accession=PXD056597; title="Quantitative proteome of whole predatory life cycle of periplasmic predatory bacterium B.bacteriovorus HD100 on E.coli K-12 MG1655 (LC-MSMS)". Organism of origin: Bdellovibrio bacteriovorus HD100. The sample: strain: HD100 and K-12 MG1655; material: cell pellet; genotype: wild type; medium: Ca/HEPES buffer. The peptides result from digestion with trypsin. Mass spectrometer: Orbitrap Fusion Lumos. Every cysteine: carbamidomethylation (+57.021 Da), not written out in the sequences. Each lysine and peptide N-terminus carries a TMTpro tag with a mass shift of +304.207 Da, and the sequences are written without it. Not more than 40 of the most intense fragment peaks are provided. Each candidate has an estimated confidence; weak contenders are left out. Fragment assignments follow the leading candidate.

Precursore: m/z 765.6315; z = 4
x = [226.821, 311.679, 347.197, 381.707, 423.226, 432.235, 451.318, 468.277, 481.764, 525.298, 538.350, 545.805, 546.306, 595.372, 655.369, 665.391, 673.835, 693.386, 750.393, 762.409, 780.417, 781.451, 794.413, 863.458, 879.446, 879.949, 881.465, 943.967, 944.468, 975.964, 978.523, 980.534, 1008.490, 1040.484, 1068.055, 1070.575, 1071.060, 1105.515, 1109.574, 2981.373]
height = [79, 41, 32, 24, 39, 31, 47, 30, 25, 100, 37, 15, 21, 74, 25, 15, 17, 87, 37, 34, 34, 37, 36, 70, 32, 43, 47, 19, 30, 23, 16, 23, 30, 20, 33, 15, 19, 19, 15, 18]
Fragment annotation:
* 451.318 = y1 +K
* 538.350 = y2 +S
* 595.372 = y3 +G
* 781.451 = y4 +W
* 655.369 = y8^2
* 794.413 = y10^2 +YD
* 975.964 = y13^2 +ESM[+15.9949]
* 1040.484 = y14^2 +E
* 468.277 = b1 +Y
* 525.298 = b2 +G
* 693.386 = b4 +PA
* 780.417 = b5 +S
* 881.465 = b6 +T
* 980.534 = b7 +V
* 1109.574 = b8 +E
* 943.967 = y13-CH4SO^2
* 1008.490 = y14-CH4SO^2
* 762.409 = b5-H2O
* 863.458 = b6-H2O
* 665.391 = a4
* 944.468 = y13-CH4SO^2+i
ID: YGPASTVEESM[+15.9949]YDRPFQWGSK
Est. probability: 99%
Molecular formula: C125[13C]14H205N29[15N]4O42S; Calculated mass: 3058.4992 Da; Error: -0.7 ppm; Share of listed intensity explained: 60%; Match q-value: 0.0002; Order not fixed by the main ion series: P3-A4, E9-M11, Y12-D13, R14-Q17